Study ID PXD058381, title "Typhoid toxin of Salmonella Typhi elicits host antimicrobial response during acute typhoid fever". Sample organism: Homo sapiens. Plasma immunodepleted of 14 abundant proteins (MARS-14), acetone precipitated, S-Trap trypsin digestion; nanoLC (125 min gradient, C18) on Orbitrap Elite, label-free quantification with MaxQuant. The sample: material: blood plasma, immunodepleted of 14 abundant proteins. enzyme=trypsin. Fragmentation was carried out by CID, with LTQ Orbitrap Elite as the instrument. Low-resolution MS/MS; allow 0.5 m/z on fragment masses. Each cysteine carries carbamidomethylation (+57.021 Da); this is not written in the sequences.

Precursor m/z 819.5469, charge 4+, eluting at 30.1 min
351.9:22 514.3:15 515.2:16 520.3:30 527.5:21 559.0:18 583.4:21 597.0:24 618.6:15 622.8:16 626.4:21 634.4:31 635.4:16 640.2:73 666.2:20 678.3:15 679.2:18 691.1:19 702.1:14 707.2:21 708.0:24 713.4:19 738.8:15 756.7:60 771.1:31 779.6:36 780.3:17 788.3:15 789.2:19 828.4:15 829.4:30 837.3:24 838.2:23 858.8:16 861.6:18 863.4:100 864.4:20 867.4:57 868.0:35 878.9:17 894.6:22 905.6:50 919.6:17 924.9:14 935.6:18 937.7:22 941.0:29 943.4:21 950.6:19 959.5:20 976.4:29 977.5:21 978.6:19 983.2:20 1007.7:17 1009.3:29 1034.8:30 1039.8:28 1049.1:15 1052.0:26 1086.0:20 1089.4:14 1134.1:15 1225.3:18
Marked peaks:
| m/z | ion |
|---|---|
| 527.5 | y8++ |
| 959.5 | y15++ |
| 640.2 | y15+++ |
| 1134.1 | y18++ |
| 756.7 | y18+++ |
| 867.4 | y21+++ |
| 905.6 | y22+++ |
| 837.3 | b7 |
| 1009.3 | b9 |
ID: CN[+0.9840]GDNDCGDFSDEDDCESEPRPPCRDR (0.70); or CNGDN[+0.9840]DCGDFSDEDDCESEPRPPCRDR (0.10); or CNGDNDCGDFSDEDDCESEPRPPCRDR as its M+1 isotope (0.05)
Taxon: Homo sapiens | Precursor neutral mass: 3274.158 Da